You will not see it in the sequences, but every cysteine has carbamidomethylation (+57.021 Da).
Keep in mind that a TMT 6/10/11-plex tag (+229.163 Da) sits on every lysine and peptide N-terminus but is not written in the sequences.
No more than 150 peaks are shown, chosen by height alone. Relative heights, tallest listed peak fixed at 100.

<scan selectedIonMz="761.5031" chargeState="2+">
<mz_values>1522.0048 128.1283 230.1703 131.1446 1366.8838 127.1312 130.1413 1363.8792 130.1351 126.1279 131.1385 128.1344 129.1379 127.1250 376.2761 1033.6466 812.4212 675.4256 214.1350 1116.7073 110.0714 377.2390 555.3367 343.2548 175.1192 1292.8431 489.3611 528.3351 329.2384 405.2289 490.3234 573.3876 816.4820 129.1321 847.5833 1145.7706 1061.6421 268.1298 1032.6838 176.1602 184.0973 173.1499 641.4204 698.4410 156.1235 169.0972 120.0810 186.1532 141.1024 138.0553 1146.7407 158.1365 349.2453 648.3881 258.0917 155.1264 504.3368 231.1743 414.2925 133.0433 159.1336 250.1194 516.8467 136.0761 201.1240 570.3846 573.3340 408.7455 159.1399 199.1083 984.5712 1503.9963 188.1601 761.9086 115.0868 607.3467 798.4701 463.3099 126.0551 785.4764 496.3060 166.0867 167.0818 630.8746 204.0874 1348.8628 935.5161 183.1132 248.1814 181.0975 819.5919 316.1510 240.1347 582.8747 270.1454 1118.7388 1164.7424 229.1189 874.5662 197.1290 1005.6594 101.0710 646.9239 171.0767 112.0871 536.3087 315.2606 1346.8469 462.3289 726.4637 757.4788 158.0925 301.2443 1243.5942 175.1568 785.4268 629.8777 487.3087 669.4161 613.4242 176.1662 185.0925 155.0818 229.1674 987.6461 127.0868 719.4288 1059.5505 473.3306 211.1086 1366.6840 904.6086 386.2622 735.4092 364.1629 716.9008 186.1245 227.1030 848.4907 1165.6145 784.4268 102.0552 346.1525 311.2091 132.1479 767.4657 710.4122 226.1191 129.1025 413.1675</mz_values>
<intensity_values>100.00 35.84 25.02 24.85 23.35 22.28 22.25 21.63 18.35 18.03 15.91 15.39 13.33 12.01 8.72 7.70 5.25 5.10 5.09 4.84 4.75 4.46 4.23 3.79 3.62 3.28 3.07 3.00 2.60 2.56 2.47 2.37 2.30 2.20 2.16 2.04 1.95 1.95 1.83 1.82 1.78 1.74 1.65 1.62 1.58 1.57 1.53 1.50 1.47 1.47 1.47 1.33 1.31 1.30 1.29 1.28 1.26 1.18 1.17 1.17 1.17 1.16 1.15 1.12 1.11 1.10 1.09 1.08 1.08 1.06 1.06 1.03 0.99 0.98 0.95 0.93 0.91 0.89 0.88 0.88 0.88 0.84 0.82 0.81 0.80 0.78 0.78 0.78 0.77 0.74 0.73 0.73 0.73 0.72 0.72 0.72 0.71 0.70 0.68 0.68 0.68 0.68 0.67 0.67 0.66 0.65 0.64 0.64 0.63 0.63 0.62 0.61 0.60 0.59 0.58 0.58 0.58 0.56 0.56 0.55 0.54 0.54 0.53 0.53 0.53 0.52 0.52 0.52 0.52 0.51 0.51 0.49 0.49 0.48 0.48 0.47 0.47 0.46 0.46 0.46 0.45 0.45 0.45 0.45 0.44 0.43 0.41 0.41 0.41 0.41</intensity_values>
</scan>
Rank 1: FIKGEIK
Probability: 95%
Other contenders: n/a
Formula: C64[13C]12H127N12[15N]3O16
Calculated mass: 1520.9899 Da
Mass error: +1.2 ppm
Share of listed intensity explained: 68%
Cleavages seen: 6 of 6
Protein's organism: Homo sapiens
Neutral mass: 1520.992 Da
Peak labels:
102.06  imm E
120.08  imm F
126.13  tag reporter
127.13  tag reporter
127.13  tag reporter
128.13  tag reporter
128.13  tag reporter
129.13  tag reporter
129.14  tag reporter
130.14  tag reporter
130.14  tag reporter
131.14  tag reporter
131.14  tag reporter
132.15  tag reporter M+1
230.17  tag ion
231.17  tag ion M+1
349.25  a1+
376.28  y1+
377.24  b1+
462.33  a2+
489.36  y2+
490.32  b2+
516.85  y5++
573.39  y6++
675.43  y4+
819.59  a3+
847.58  b3+
904.61  b4+
1032.68  y5+
1033.65  b5+
1118.74  a6+
1145.77  y6+
1146.74  b6+
1522.00  p+

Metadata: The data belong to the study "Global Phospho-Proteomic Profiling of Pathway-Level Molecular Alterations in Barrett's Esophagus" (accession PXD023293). The sample was obtained from Homo sapiens. Sample conditions: material: esophageal biopsy; multiplexed: Barrett's esophagus, paired adjacent normal and non-Barrett's control biopsies. The protease here was trypsin. Source instrument: Q Exactive HF-X. Note that fragments of known charge are reported as if singly charged.